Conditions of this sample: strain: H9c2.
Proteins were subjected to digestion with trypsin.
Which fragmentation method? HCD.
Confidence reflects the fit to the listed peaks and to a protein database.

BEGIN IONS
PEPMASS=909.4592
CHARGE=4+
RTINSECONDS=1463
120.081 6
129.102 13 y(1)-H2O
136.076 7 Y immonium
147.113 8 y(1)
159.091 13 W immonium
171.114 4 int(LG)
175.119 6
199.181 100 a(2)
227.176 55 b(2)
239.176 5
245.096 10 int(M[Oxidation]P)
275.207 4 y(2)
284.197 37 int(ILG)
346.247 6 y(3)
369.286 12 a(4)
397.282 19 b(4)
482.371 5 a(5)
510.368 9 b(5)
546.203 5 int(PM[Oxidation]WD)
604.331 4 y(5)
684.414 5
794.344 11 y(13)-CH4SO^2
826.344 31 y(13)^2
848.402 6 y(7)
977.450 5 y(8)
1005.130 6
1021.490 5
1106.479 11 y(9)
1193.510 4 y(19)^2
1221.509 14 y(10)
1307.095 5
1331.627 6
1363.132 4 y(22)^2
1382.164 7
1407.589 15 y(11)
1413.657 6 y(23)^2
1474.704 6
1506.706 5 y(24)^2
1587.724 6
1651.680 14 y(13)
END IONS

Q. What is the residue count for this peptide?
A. Length: 30 residues.

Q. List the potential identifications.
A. LILGLIWTLILHYSISM[Oxidation]PM[Oxidation]WDEEEDEEAKK
Reliability: confident, 98%
Other possibilities: none close

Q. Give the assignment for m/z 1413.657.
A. The ion y(23)^2 accounts for m/z 1413.657: the last 23 residues (TLILHYSISMPMWDEEEDEEAKK), charge 2+.